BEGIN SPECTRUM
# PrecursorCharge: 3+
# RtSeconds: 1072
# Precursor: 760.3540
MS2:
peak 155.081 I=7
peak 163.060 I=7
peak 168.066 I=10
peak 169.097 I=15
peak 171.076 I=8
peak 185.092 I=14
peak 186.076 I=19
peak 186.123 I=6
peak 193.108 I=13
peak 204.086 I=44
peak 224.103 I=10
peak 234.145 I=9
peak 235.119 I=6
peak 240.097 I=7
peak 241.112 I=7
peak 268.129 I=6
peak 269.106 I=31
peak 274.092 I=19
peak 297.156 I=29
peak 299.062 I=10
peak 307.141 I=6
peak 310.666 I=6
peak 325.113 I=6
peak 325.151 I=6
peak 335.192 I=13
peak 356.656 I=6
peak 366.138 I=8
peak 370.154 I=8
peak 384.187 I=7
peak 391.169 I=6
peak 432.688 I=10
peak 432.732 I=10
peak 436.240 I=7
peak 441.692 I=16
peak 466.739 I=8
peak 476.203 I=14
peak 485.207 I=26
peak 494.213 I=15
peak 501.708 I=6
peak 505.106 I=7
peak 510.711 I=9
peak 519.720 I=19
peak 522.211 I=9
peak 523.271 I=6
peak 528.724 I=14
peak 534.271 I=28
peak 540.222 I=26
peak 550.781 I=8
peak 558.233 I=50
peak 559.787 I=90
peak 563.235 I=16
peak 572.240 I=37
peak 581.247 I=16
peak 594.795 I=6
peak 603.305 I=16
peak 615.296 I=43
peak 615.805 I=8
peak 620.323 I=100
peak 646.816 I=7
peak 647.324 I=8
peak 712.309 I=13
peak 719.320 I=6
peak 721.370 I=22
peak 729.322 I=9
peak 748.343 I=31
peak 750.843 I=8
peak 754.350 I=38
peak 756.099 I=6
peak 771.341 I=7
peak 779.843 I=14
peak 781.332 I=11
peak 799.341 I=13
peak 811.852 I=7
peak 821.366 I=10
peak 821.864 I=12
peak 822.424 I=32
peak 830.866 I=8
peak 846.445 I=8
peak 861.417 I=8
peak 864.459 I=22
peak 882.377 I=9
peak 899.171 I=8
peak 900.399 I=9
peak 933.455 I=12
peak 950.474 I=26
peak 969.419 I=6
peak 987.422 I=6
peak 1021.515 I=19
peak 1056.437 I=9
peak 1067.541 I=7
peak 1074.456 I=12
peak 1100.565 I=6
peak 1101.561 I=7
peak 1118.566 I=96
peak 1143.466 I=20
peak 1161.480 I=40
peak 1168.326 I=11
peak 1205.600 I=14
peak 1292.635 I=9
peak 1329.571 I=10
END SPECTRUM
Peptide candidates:
  HMTSTPGSTSSSPAQTTPSTTSK	0.99
Calculated mass: 2278.0383 Da
Intensity explained: 68%
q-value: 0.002
Precursor neutral mass: 2278.040 Da
Fragment matches:
mz,ion
155.08,int(PG)
169.10,int(PA)
185.09,int(SP)
234.15,y2+
241.11,a2+
269.11,b2+
297.16,int(PAQ)
310.67,y6++
335.19,y3+
356.66,b7++
370.15,b3+
384.19,int(SPAQ)
391.17,b8-H2O++
436.24,y4+
441.69,b9-H2O++
466.74,y9-H2O++
485.21,b10-H2O++
494.21,b10++
523.27,y5+
528.72,b11-H2O++
540.22,b5-H2O+
550.78,y11-H2O++
558.23,b5+
559.79,y11++
572.24,b12-H2O++
581.25,b12++
594.80,y12-NH3++
603.31,y12++
620.32,y6+
646.82,y13++
712.31,b7+
721.37,y7+
729.32,b15++
754.35,p-H2O+++
771.34,a8+
779.84,b16++
781.33,b8-H2O+
799.34,b8+
821.37,b17-H2O++
821.86,b17-H2O++ M+1
822.42,y8+
861.42,y18++
882.38,b9-H2O+
933.46,y9-NH3+
950.47,y9+
969.42,b10-H2O+
987.42,b10+
1021.52,y10+
1056.44,b11-H2O+
1074.46,b11+
1100.57,y11-H2O+
1101.56,y11-H2O+ M+1
1118.57,y11+
1143.47,b12-H2O+
1161.48,b12+
1205.60,y12+
1292.64,y13+
1329.57,b14+

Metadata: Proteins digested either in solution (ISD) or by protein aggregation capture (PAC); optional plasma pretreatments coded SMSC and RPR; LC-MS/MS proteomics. Protease for the digest: trypsin. How were the ions fragmented? By HCD.